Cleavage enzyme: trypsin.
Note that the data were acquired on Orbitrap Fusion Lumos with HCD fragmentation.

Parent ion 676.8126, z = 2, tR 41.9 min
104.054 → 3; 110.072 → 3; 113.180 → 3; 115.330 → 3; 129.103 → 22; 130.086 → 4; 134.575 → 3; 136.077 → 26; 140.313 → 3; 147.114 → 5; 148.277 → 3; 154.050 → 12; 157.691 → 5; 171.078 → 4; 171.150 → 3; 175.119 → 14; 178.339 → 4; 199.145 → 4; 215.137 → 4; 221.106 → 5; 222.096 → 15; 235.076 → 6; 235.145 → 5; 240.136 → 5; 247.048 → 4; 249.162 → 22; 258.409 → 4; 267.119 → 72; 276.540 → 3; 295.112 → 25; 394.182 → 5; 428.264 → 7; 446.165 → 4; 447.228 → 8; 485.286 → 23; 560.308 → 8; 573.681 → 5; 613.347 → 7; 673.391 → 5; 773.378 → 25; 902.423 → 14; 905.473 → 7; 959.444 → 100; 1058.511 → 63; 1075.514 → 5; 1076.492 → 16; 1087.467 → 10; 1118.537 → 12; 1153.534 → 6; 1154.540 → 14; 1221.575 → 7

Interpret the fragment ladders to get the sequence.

The precursor ion at m/z 676.8126 carries charge 2+, so its neutral mass is 1351.611 Da.

Stepping through the y ions from the C-terminus, beginning from water plus a proton (19.018):
y1 175.119: +156.101 = R
y ion 428.264: +253.145 = a gap (could be P + R, in either order)
y ion 485.286: +57.022 = G
y ion 613.347: +128.061 = Q
y ion 773.378: +160.031 = C(+57.02)
y ion 902.423: +129.045 = E
y ion 959.444: +57.021 = G
y ion 1058.511: +99.067 = V
y ion 1221.575: +163.064 = Y
Beyond the last y ion, up to the whole peptide (MH+): 131.04 = M

Here is the b series, read from the N-terminus and starting from a proton (1.007):
b2 295.112: +294.105 = a gap (could be F + M(+15.99), or M + Y, in either order)
b3 394.182: +99.070 = V

That gives MYVGEC(cam)QG[253.145]R; these steps do not settle the rest.

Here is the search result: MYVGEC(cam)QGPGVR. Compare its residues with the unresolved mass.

253.145: PGV, 253.143 by calculation
Total: 1351.601 Da calculated, 1351.611 Da from the precursor.

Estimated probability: 0.99
Interpreted peaks: y(1) +R 175.119, y(4) +PGV 428.264, y(5) +G 485.286, y(6) +Q 613.347, y(7) +C(cam) 773.378, y(8) +E 902.423, y(9) +G 959.444, y(10) +V 1058.511, y(11) +Y 1221.575, b(2) +MY 295.112, b(3) +V 394.182, a(2) 267.119, imm M 104.054, imm Y 136.077